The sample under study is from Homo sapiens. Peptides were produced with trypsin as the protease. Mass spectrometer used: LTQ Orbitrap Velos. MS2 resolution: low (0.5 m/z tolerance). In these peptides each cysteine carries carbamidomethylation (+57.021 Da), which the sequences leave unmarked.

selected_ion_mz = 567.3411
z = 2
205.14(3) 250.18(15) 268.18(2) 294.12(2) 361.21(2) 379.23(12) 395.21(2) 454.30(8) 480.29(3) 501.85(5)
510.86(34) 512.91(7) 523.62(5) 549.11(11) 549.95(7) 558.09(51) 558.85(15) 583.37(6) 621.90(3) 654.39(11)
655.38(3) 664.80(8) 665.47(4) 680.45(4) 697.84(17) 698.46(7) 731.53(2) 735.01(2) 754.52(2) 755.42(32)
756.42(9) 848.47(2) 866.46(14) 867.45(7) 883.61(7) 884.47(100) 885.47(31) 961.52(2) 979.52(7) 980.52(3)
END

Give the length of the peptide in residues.
Its length is 10 residues.

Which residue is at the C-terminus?
Lysine, symbol K.

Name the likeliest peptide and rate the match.
LK[Label:13C(6)15N(2)]ETAESVLK[Label:13C(6)15N(2)] (confident, 99%)

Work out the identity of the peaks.
y2+ (268.18), y4+ (454.30), y5+ (583.37), y6+ (654.39), y7+ (755.42), y8+ (884.47), y9++ (510.86), b2+ (250.18), b3+ (379.23), b4+ (480.29), b6+ (680.45), b8+ (866.46), b9+ (979.52), y9-H2O++ (501.85), b3-H2O+ (361.21), b8-H2O+ (848.47), b9-H2O+ (961.52), prec-H2O++ (558.09), y6+ 13C (655.38), y7+ 13C (756.42), y8+ 13C (885.47), b9+ 13C (980.52)

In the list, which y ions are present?
y2, y4, y5, y6, y7, y8 and y9.

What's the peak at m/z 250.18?
The identity of the m/z 250.18 peak is b2+: the first 2 residues (LK), charge 1+.

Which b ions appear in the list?
b2, b3, b4, b6, b8 and b9.